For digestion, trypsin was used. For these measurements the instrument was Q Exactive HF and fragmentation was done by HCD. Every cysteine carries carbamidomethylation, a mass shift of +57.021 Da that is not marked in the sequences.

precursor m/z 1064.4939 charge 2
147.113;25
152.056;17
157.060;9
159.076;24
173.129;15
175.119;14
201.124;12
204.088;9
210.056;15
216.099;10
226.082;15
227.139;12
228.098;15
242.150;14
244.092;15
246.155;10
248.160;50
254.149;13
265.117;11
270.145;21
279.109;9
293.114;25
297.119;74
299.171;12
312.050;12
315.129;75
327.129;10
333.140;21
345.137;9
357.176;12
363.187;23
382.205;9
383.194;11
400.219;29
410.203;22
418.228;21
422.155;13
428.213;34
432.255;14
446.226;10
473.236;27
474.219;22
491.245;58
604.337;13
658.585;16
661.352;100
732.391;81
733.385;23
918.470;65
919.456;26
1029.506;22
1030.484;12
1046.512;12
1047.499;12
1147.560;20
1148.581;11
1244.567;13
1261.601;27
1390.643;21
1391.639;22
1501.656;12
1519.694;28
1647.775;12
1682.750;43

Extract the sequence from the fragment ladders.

Precursor neutral mass is 2126.973 Da (m/z 1064.4939, charge state 2+).

y series read C-terminus first; origin at water plus a proton (19.018):
y1 147.113: +128.095 = K
y2 248.160: +101.047 = T
y3 363.187: +115.027 = D
y4 491.245: +128.058 = Q
y5 604.337: +113.092 = L/I
y6 661.352: +57.015 = G
y7 732.391: +71.039 = A
y8 918.470: +186.079 = W
y9 1046.512: +128.042 = Q
y10 1147.560: +101.048 = T
y11 1261.601: +114.041 = N
y12 1390.643: +129.042 = E
y13 1519.694: +129.051 = E
y14 1682.750: +163.056 = Y
Last y ion to MH+: 445.23 = a stretch of undetermined residues

b series, N-terminal residue first, counted from a proton (1.007):
b2 159.076: +158.069 = a gap that could be A + S, or G + T
b4 333.140: +174.064 = perhaps S + S
b5 446.226: +113.086 = L/I

From these steps alone: (158.069 Da)(174.064 Da)LYEENTQWAGLQDTK. I and L are not distinguished.

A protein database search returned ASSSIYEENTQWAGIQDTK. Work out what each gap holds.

AS accounts for the 158.069 gap (calc. 158.069).
SS accounts for the 174.064 gap (calc. 174.064).
Whole peptide: calculated 2126.976 Da, measured 2126.973.

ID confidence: 99%
Peaks accounted for: {"y1": 147.113, "b2": 159.076, "internal SI-CO": 173.129, "internal SI": 201.124, "internal NT": 216.099, "internal EN-H2O": 226.082, "b3-H2O": 228.098, "internal IQ": 242.150, "internal EN": 244.092, "y2": 248.160, "internal YE-CO": 265.117, "internal YE": 293.114, "internal GIQ": 299.171, "b4-H2O": 315.129, "internal ENT-H2O": 327.129, "b4": 333.140, "internal ENT": 345.137, "internal IQD": 357.176, "y3": 363.187, "a5": 418.228, "internal YEE": 422.155, "b5-H2O": 428.213, "b5": 446.226, "y4-H2O": 473.236, "y4-NH3": 474.219, "y4": 491.245, "y5": 604.337, "y6": 661.352, "y7": 732.391, "y8": 918.470, "y9-NH3": 1029.506, "y9": 1046.512, "y10": 1147.560, "y11-NH3": 1244.567, "y11": 1261.601, "y12": 1390.643, "y12 isotope": 1391.639, "y13": 1519.694, "y14": 1682.750}